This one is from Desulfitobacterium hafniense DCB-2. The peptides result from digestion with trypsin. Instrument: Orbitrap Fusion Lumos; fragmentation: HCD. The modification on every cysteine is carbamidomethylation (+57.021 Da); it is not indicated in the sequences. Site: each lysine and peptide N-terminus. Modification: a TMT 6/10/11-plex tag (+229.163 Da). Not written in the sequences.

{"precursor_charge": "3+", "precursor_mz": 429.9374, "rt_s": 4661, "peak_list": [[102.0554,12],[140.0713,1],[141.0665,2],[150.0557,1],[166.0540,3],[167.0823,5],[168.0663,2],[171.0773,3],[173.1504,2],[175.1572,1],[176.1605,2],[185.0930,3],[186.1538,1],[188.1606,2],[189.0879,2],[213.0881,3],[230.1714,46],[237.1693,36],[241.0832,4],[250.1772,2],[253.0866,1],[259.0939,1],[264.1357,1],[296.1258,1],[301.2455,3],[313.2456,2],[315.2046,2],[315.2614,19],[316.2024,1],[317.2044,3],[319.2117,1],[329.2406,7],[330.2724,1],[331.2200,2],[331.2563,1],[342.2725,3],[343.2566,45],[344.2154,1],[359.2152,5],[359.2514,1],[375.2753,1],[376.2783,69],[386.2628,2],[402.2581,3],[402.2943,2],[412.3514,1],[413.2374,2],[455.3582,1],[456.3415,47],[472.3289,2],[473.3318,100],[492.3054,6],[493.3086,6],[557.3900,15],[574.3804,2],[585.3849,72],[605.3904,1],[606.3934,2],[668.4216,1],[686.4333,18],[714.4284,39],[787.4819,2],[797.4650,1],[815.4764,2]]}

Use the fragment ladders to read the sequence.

In neutral form, the 3+ precursor at m/z 429.9374 has a mass of 1286.790 Da.

y ladder (C-terminus first), start = water + proton (19.018):
y1 376.2783: +357.2605 = K(+229.16)
y2 473.3318: +97.0535 = P
y3 574.3804: +101.0486 = T
Subtracting the last y ion from MH+: 713.42 = residues not identified by this step

b-ion series, N-terminus onward, starting at 1.007 (a proton):
b1 343.2566: +342.2493 = L/I with the terminal +229.16
b2 456.3415: +113.0849 = L/I
b3 585.3849: +129.0434 = E
b4 714.4284: +129.0435 = E
b5 815.4764: +101.0480 = T
Beyond the last b ion, up to the whole peptide (MH+, less water): 454.31 = a mass that would fit K(+229.16) + P

ILEETPK is the matched peptide, and its calculated mass is 1286.785 Da. These steps cannot tell L from I.

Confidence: 0.99
Ion assignments: [(102.0554, "immonium E"), (230.1714, "intact tag"), (237.1693, "y2²⁺"), (241.0832, "internal-EE-H2O"), (259.0939, "internal-EE"), (315.2614, "a1"), (343.2566, "b1"), (359.2514, "y1-NH3"), (376.2783, "y1"), (456.3415, "b2"), (473.3318, "y2"), (557.3900, "a3"), (574.3804, "y3"), (585.3849, "b3"), (686.4333, "a4"), (714.4284, "b4"), (787.4819, "a5"), (797.4650, "b5-H2O"), (815.4764, "b5")]